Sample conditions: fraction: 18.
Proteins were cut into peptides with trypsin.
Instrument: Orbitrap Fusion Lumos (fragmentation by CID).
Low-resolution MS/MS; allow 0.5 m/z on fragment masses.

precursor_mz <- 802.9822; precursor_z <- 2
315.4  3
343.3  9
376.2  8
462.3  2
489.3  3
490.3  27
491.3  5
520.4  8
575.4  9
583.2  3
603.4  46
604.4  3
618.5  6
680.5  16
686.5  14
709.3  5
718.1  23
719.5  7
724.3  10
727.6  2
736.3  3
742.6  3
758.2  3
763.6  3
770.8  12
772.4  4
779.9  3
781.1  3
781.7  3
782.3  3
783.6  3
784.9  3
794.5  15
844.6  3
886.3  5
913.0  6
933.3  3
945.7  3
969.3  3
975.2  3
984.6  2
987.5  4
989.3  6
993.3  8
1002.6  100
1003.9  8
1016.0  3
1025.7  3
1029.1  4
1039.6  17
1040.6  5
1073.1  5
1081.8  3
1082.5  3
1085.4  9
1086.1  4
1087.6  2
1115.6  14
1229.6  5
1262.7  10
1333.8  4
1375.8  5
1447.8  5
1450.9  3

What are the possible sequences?
[+229.1629]-LFIPWTNQK[+229.1629], probability 0.99

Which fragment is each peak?
315.4: a1+ | 343.3: b1+ | 376.2: y1+ | 462.3: a2+ | 490.3: b2+ | 491.3: b2+ 13C | 575.4: a3+ | 603.4: b3+ | 604.4: b3+ 13C | 618.5: y3+ | 719.5: y4+ | 984.6: y6-H2O+ | 987.5: b6+ | 1002.6: y6+ | 1115.6: y7+ | 1229.6: b8+ | 1262.7: y8+

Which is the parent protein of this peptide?
Integrator complex subunit 11 (INTS11, Q5TA45), residues 281 to 289.

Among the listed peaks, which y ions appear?
y1, y3, y4, y6, y7 and y8.

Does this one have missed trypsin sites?
There are none.

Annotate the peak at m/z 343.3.
The peak at m/z 343.3 is b1+: the first residue (L), charge 1+.